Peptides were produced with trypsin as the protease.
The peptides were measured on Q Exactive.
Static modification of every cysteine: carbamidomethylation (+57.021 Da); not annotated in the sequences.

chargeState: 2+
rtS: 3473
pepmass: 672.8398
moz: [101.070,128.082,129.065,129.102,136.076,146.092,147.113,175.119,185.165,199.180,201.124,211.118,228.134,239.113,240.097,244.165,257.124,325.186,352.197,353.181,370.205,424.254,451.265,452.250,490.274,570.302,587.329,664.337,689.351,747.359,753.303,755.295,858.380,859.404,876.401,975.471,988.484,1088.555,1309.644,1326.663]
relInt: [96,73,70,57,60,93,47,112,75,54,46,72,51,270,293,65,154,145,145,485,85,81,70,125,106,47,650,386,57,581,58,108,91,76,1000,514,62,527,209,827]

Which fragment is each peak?
175.119  y1
490.274  y4
587.329  y5
747.359  y6
876.401  y7
975.471  y8
1088.555  y9
257.124  b2
370.205  b3
570.302  y5-17
239.113  b2-18
240.097  b2-17
352.197  b3-18
353.181  b3-17
451.265  b4-18
452.250  b4-17
101.070  a1

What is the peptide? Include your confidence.
QQLVECPPFAR - high, 99%

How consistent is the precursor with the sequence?
Expected m/z 672.8401; deviation -0.4 ppm.

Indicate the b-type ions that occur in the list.
b2 and b3.